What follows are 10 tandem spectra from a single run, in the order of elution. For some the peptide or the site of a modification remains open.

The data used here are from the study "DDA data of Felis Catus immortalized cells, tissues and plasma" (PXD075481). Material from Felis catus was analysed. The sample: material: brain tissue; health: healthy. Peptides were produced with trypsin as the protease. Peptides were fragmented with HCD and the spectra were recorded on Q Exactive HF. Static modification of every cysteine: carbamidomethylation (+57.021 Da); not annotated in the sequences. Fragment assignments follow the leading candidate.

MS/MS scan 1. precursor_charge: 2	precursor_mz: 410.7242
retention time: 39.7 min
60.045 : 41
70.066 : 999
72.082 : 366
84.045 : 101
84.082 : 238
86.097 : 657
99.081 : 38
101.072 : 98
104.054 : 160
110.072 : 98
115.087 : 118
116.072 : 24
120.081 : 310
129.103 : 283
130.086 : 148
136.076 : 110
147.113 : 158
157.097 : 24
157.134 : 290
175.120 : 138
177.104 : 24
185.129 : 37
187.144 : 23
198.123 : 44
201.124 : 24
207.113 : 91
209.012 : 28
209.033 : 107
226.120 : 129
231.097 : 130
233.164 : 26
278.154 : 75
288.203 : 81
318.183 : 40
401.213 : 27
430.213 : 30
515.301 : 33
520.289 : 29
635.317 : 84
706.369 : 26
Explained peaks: no ion series assigned
Candidate peptides: none found

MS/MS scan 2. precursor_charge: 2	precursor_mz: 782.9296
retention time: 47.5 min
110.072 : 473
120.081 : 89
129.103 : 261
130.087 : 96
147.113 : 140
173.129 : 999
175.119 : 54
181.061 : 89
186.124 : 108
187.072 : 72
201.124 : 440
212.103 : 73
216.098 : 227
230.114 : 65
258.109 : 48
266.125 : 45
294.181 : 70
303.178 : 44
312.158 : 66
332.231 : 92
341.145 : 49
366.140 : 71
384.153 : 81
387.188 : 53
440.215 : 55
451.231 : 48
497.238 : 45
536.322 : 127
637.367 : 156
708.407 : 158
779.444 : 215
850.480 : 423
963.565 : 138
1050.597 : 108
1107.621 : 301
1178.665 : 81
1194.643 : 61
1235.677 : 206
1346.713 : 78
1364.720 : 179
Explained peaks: 120.081: imm. F | 129.103: y1-18 | 130.087: y1-17 | 147.113: y1 | 173.129: a2 | 186.124: internal GK | 187.072: internal EG | 201.124: b2 | 212.103: internal ATG-18 | 216.098: internal AGS | 230.114: internal ATG | 258.109: internal EGA | 312.158: b3-18 | 332.231: y3 | 387.188: b4 | 440.215: b5-18 | 497.238: b6-18 | 536.322: y5 | 637.367: y6 | 708.407: y7 | 779.444: y8 | 850.480: y9 | 963.565: y10 | 1050.597: y11 | 1107.621: y12 | 1178.665: y13 | 1235.677: y14 | 1346.713: y15-18 | 1364.720: y15
Candidate peptides:
1) TVEGAGSIAAATGFGKK (0.99)
Modifications: none
Monoisotopic mass: 1563.8257 Da
Share of listed intensity explained: 82%

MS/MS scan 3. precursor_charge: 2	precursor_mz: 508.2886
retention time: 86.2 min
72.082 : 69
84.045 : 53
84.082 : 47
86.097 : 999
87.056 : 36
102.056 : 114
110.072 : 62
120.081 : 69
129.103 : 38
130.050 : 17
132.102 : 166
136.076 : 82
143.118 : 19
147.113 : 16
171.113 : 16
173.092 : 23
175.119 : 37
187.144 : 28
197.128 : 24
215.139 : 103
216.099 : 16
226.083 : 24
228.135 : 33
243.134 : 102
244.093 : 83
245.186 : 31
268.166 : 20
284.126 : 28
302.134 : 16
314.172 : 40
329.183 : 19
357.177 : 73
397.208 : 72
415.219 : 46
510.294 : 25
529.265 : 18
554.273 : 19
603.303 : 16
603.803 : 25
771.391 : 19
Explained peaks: no ion series assigned
Candidate peptides: unassigned

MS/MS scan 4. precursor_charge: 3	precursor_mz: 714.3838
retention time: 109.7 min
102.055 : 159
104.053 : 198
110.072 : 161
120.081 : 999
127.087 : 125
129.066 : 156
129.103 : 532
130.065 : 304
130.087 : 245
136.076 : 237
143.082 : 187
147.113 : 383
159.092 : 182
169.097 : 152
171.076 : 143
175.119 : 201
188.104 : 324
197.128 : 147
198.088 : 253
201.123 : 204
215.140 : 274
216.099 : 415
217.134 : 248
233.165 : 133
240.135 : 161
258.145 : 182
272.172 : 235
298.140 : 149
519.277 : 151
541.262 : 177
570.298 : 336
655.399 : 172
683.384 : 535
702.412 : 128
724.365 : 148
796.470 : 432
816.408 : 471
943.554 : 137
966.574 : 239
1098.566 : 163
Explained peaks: 102.055: imm. E | 104.053: imm. M | 129.103: y1-18 | 130.087: y1-17 | 147.113: y1 | 258.145: y2-18 | 298.140: internal PAE | 519.277: y4 | 541.262: internal PAEKD | 570.298: b5 | 683.384: b6 | 796.470: b7 | 816.408: y7 | 966.574: b9
Candidate peptides:
1) NRDLAILLGMLDPAEKDEK (0.90)
Modifications: none
Monoisotopic mass: 2140.1198 Da
Share of listed intensity explained: 41%

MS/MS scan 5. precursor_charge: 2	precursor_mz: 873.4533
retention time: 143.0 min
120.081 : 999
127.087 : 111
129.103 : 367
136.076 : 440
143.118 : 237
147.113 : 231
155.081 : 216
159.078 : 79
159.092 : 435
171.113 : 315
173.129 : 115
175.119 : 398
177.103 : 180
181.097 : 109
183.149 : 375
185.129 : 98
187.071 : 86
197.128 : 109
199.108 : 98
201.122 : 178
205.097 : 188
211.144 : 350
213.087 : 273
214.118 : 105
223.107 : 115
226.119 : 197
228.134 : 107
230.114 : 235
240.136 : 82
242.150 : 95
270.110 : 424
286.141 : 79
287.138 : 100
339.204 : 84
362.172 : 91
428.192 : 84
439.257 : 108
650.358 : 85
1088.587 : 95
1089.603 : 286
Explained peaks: no ion series assigned
Candidate peptides: none found

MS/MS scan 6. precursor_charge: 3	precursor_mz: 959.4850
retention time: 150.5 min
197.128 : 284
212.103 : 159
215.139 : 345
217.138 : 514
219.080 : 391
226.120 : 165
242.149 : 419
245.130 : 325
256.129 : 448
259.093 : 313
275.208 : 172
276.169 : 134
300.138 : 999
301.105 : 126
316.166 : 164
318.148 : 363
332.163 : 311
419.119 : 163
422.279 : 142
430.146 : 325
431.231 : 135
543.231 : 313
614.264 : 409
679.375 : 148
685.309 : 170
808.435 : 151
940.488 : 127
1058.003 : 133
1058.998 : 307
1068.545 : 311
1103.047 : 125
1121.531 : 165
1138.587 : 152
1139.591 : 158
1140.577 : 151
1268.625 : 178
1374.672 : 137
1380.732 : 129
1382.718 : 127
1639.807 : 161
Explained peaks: no ion series assigned
Candidate peptides: unassigned
Seems to contain ions of: VSMILQSPAFCEELESMIQEQFKK [z=3] - 275.208: y2 | 318.148: b3 | 422.279: y3 | 431.231: b4 | 679.375: y5 | 1138.587: y9

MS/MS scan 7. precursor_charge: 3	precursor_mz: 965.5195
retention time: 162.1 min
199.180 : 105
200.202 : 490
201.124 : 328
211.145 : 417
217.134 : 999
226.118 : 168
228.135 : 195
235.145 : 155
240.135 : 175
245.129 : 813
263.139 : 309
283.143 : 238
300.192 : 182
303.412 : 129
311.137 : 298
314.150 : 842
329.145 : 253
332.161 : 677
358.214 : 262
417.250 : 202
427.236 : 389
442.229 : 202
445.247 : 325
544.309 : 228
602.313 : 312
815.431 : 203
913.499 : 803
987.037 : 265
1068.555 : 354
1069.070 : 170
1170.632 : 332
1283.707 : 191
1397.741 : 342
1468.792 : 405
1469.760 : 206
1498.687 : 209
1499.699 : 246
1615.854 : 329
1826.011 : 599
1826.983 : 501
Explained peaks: no ion series assigned
Candidate peptides: no reliable match

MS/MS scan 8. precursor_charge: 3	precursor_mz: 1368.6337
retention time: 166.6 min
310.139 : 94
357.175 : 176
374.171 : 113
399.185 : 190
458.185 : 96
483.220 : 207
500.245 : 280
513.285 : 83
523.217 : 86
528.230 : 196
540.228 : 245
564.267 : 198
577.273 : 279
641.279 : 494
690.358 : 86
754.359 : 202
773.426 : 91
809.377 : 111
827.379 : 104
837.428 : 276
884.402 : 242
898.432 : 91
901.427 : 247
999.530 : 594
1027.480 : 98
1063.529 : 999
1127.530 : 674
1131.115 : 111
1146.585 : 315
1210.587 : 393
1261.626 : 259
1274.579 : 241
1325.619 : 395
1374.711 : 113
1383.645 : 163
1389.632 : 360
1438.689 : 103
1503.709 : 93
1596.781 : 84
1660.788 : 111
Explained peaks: no ion series assigned
Candidate peptides: unassigned

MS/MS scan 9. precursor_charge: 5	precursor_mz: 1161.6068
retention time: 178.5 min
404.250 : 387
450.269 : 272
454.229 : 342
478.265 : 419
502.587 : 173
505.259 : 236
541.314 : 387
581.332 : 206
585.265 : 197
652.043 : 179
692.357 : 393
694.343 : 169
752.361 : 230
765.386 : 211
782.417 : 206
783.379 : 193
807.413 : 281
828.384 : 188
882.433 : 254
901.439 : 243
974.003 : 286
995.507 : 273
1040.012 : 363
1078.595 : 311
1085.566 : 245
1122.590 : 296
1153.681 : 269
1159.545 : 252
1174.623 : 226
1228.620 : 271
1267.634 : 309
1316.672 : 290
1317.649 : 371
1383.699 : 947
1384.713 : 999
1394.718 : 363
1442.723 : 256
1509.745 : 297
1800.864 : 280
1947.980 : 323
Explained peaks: no ion series assigned
Candidate peptides: no peptide assigned

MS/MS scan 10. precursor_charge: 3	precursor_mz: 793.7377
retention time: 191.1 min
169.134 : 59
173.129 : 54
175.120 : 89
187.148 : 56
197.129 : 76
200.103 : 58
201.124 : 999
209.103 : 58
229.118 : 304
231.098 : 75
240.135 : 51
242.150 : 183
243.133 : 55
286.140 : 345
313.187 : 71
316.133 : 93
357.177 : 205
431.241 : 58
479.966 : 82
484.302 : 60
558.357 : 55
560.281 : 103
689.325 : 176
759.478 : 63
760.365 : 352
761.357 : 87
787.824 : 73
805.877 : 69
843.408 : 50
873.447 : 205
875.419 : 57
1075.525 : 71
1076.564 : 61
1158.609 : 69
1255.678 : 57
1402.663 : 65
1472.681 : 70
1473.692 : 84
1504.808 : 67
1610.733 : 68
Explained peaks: no ion series assigned
Candidate peptides: unidentified